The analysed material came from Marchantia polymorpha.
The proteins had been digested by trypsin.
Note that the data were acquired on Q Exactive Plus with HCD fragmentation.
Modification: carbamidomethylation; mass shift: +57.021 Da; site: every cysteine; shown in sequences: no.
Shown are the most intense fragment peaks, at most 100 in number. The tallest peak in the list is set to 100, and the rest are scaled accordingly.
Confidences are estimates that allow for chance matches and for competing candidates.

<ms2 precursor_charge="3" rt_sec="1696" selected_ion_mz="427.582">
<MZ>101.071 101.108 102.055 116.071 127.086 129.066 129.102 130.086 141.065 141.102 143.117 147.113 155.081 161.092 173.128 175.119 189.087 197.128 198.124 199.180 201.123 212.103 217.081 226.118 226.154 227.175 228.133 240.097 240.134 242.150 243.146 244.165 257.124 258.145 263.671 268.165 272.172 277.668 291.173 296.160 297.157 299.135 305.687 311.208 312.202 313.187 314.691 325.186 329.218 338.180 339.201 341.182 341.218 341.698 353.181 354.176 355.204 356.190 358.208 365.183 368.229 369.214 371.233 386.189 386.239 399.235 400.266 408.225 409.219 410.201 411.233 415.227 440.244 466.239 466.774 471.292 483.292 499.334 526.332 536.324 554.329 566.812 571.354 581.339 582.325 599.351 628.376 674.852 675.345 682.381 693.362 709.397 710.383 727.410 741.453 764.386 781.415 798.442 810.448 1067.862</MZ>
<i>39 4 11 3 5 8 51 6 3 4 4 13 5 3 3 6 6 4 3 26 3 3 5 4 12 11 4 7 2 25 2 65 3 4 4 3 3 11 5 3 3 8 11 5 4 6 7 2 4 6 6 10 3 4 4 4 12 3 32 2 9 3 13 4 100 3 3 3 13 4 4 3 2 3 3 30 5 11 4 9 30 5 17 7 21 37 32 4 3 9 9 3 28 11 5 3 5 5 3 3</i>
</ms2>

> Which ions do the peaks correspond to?
147.113  y1 +K
244.165  y2 +P
358.208  y3 +N
471.292  y4 +I
599.351  y5 +Q
727.410  y6 +Q
798.442  y7 +A
329.218  b3 +KSL
386.239  b4 +G
483.292  b5 +P
242.150  b5++
554.329  b6 +A
277.668  b6++
682.381  b7 +Q
341.698  b7++
810.448  b8 +Q
129.102  y1-H2O
130.086  y1-NH3
226.154  y2-H2O
341.182  y3-NH3
582.325  y5-NH3
710.383  y6-NH3
781.415  y7-NH3
198.124  b2-H2O
311.208  b3-H2O
368.229  b4-H2O
369.214  b4-NH3
536.324  b6-H2O
101.108  a1
526.332  a6
127.086  GP-CO internal
155.081  GP internal
173.128  SL-CO internal
201.123  SL internal
212.103  NP internal
226.118  GPA internal
228.133  IN internal
240.134  SLG-H2O internal
257.124  QQ internal
258.145  SLG internal
268.165  LGP internal
297.157  PAQ internal
325.186  INP internal
339.201  LGPA internal
354.176  GPAQ internal
356.190  QIN internal
101.071  Q immonium

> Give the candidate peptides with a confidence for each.
KSLGPAQQINPK (99%)

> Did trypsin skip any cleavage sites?
The peptide has 1, after K1.

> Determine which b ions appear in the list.
b3, b4, b5, b6, b7 and b8.

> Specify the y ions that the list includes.
y1, y2, y3, y4, y5, y6 and y7.